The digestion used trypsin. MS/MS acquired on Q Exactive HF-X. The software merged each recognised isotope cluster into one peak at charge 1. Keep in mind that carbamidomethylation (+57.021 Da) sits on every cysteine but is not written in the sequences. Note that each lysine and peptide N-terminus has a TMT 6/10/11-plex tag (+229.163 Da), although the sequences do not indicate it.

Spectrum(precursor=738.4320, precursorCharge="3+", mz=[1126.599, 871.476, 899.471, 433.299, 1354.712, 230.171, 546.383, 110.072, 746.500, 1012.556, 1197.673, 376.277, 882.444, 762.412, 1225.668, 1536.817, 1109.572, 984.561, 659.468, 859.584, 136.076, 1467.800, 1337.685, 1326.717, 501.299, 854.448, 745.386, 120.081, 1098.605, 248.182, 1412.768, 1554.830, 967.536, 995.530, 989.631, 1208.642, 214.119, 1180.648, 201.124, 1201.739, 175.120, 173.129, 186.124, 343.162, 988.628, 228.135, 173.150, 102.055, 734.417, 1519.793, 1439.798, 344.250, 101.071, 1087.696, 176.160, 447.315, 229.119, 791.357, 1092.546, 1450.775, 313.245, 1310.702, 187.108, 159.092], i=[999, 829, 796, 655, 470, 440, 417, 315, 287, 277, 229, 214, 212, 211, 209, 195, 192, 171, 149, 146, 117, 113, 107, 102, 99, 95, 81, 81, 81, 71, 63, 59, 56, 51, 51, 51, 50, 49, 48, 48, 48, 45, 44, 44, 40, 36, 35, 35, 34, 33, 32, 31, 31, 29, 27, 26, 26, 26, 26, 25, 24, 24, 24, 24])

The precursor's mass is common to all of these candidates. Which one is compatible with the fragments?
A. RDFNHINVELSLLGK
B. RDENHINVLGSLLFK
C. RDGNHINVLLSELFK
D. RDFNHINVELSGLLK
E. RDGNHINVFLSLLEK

A
Count of matched b and y ions: 18 for A, 2 for B, 2 for C, 16 for D and 2 for E.

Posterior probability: 99%
Fragment assignments:
376.277 → y1+ +K
433.299 → y2+ +G
546.383 → y3+ +L
659.468 → y4+ +L
746.500 → y5+ +S
859.584 → y6+ +L
988.628 → y7+ +E
1087.696 → y8+ +V
1201.739 → y9+ +N
501.299 → b2+ +RD
762.412 → b4+ +FN
899.471 → b5+ +H
1012.556 → b6+ +I
1126.599 → b7+ +N
1225.668 → b8+ +V
1354.712 → b9+ +E
1467.800 → b10+ +L
1554.830 → b11+ +S
745.386 → b4-NH3+
882.444 → b5-NH3+
995.530 → b6-NH3+
1109.572 → b7-NH3+
1208.642 → b8-NH3+
1337.685 → b9-NH3+
1450.775 → b10-NH3+
1536.817 → b11-H2O+
734.417 → a4+
871.476 → a5+
984.561 → a6+
1098.605 → a7+
1197.673 → a8+
1326.717 → a9+
1439.798 → a10+
173.129 → internal LS-CO
186.124 → internal NV-CO
201.124 → internal LS
214.119 → internal NV
228.135 → internal IN
229.119 → internal VE
343.162 → internal NVE
102.055 → Imm-E
110.072 → Imm-H
120.081 → Imm-F
230.171 → whole tag